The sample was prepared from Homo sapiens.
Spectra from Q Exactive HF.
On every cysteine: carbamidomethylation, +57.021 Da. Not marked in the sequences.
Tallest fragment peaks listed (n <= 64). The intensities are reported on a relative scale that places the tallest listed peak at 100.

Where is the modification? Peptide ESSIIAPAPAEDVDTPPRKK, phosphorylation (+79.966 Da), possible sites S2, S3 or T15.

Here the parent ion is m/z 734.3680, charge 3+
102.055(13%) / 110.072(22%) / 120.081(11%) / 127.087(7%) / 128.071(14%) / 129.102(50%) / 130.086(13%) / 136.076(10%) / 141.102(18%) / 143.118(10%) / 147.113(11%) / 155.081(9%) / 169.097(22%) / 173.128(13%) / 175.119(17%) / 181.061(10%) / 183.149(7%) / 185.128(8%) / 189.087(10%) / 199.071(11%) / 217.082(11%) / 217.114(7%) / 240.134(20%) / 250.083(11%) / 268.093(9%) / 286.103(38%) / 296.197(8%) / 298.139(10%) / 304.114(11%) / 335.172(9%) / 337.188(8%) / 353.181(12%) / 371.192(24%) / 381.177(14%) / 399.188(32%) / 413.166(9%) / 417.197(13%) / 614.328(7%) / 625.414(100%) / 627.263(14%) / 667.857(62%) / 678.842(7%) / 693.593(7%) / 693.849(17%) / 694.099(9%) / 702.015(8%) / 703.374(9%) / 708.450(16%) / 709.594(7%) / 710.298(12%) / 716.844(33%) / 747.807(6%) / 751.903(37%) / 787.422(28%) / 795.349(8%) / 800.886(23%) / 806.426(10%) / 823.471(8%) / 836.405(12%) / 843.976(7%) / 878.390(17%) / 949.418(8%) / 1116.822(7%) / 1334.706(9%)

Modified at T15: ESSIIAPAPAEDVDT[Phospho]PPRKK. For b4 at 417.197, y12^2+ at 716.844 and y14^2+ at 800.886, T15 gives a match and placement on S3 gives none. The signal assigned to b4 at 417.197, y12^2+ at 716.844 and y14^2+ at 800.886 is compatible with T15 and not with S2.

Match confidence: 99%
Matched peaks:
102.055 → a1
129.102 → y1-H2O
130.086 → y1-NH3
141.102 → internal AP-CO
147.113 → y1
169.097 → internal AP
185.128 → internal IA
189.087 → a2
199.071 → b2-H2O
217.082 → b2
240.134 → internal APA
286.103 → b3-H2O
298.139 → internal PAE
304.114 → b3
337.188 → internal APAP
399.188 → b4-H2O
413.166 → internal PAED
417.197 → b4
625.414 → y5
627.263 → internal PAEDVD
667.857 → y12-H3PO4^2+
703.374 → y13-H3PO4^2+
708.450 → y6-H3PO4
716.844 → y12^2+
751.903 → y14-H3PO4^2+
787.422 → y15-H3PO4^2+
800.886 → y14^2+
806.426 → y6
823.471 → y7-H3PO4
836.405 → y15^2+
1334.706 → y12-H3PO4